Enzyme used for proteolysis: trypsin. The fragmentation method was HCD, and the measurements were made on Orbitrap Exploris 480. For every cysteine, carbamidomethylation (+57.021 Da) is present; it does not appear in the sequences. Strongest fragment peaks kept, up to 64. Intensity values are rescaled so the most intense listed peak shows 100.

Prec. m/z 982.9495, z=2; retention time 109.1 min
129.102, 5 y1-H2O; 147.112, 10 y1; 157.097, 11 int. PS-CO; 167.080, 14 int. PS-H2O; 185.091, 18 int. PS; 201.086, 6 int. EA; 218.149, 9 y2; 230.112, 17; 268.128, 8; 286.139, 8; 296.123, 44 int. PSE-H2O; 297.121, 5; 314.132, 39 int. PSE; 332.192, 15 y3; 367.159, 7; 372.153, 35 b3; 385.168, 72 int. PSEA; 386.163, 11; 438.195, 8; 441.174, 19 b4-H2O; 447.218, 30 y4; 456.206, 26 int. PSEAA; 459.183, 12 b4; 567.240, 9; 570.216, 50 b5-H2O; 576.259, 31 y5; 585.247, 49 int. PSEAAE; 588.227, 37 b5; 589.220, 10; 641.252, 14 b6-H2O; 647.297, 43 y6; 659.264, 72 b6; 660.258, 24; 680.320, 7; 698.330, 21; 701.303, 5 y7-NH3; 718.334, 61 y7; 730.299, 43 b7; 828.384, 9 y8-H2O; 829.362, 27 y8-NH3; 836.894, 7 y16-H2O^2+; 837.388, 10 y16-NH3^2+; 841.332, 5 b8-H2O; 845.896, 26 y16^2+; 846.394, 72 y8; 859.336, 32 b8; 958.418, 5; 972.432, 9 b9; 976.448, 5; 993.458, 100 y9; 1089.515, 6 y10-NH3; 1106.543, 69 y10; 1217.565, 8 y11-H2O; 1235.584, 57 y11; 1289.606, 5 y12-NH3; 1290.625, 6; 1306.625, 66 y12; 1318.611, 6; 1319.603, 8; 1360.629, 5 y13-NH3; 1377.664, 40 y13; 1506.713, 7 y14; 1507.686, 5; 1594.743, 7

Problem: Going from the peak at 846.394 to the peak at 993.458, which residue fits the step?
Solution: Measured gap 147.064 versus residue mass 147.068: a match to phenylalanine (F).

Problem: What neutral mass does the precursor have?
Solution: By the relation M = (m/z − 1.00728) × 2, M is 1963.884 Da.

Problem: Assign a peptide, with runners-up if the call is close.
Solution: [-17.0265]-QYPSEAAELFQAAEDNAK (confidence 99%)

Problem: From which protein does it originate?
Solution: Pyruvate synthase (HMPREF2531_00456, A0A139LU53, Bacteroides intestinalis), residues 1149 to 1166; number of other genes with the same peptide: 1.

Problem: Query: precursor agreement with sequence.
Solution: theoretical_mz=982.9473; error=+2.3 ppm.

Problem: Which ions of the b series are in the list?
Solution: b3, b4, b5, b6, b7, b8 and b9.

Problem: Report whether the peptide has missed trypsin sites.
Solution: No missed sites.